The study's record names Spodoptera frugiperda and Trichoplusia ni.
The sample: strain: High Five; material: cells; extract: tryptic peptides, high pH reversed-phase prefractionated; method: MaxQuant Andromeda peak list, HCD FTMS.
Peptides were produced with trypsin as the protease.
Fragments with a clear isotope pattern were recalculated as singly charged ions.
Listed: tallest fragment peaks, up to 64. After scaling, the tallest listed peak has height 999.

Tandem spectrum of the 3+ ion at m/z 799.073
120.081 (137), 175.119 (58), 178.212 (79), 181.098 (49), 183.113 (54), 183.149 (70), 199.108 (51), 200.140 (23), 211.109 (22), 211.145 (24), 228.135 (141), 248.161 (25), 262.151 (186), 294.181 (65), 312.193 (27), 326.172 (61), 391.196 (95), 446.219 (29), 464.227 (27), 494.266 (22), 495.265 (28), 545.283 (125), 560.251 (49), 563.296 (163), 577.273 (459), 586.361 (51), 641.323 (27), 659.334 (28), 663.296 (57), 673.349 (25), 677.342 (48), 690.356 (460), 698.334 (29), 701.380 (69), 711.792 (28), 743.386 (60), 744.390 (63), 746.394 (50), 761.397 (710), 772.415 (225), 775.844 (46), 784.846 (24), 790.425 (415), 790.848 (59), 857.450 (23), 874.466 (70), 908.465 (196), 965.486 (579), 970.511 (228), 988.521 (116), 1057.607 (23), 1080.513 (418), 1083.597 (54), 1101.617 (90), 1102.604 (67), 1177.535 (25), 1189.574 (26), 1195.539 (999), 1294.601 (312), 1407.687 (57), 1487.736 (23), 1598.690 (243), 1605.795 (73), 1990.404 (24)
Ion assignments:
y1 +R 175.12
y2 +S 262.15
y3 +E 391.20
y4 +W 577.27
y5 +I 690.36
y6 +A 761.40
y7 +F 908.47
y8 +G 965.49
y9 +D 1080.51
y10 +D 1195.54
y11 +V 1294.60
y12 +L 1407.69
y14 +PT 1605.80
b2 +IN 228.14
b7 790.43
b9 +PT 988.52
b10 +L 1101.62
b14 1487.74
y4-NH3 560.25
y6-H2O 743.39
y7-NH3++ 446.22
y10-H2O 1177.54
b2-NH3 211.11
b6-H2O 673.35
b7-H2O 772.42
b9-H2O 970.51
b10-H2O 1083.60
a2 200.14
PT-H2O internal 181.10
PT internal 199.11
PTL-H2O internal 294.18
PTL internal 312.19
PQHT internal 464.23
PQHTV internal 563.30
imm. F 120.08
Candidate: INPQHTVPTLVDDGFAIWESR
Probability correct: 0.99
PTMs: none
Theoretical neutral mass: 2394.1968 Da
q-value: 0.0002
From protein: Glutathione S-transferase 1-1-like isoform X1 (LOC113497009, A0A7E5VV73)
Residues: 59-79
Protein's organism: Trichoplusia ni
Observed mass: 2394.197 Da